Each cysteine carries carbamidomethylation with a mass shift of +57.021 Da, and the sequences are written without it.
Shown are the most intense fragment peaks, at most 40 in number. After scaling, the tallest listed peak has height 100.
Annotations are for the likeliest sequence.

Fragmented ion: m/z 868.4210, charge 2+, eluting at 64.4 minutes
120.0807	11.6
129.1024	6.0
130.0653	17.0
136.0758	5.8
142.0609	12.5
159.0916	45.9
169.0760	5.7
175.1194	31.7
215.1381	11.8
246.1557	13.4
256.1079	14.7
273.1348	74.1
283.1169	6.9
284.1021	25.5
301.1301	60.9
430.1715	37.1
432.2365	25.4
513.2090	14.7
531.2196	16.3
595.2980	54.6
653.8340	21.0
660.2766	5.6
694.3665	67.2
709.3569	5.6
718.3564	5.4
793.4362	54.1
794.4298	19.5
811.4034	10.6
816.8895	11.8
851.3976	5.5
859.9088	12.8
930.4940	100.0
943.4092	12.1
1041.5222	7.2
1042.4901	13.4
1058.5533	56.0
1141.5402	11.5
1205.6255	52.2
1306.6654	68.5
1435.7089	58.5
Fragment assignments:
y1 +R: 175.1194
y2 +A: 246.1557
y3 +W: 432.2365
y4 +Y: 595.2980
y5 +V: 694.3665
y6 +V: 793.4362
y7 +H: 930.4940
y8 +Q: 1058.5533
y9 +F: 1205.6255
y10 +T: 1306.6654
y10(2+): 653.8340
y11 +E: 1435.7089
y11(2+): 718.3564
y12(2+) +W: 811.4034
b2 +NW: 301.1301
b3 +E: 430.1715
b4 +T: 531.2196
b7 +FQH: 943.4092
b9 +VV: 1141.5402
y8-NH3: 1041.5222
y11-H2O(2+): 709.3569
b2-H2O: 283.1169
b2-NH3: 284.1021
b4-H2O: 513.2090
b5-H2O: 660.2766
a2: 273.1348
p-NH3(2+): 859.9088
Imm-F: 120.0807
Imm-Y: 136.0758
Imm-W: 159.0916
Ranking: {"NWETFQHVVYWAR": "99%"}
PTMs: none
Elemental formula: C83H110N22O20
Intensity explained: 89%
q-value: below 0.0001
From protein: Larval serum protein 2 (Lsp2, Q24388)
Location: 120-132
Species: Drosophila melanogaster

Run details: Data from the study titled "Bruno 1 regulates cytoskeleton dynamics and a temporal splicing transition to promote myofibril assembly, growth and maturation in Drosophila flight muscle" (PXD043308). Sample from Drosophila melanogaster. The study examines how the CELF family RNA-binding protein Bruno 1 (Bru1) controls myofibril assembly, growth and maturation and a developmental splicing transition in Drosophila indirect flight muscle. Whole-proteome label-free mass spectrometry compared control (w1118) and bru1 mutant (bru1M2) flight muscle at 72 h after puparium formation and in 1-day adults, with 4 biological replicates per genotype, alongside mRNA-Seq. Sample conditions: material: flight muscle. Enzyme used for proteolysis: trypsin. Spectra from Q Exactive HF, fragmentation method HCD.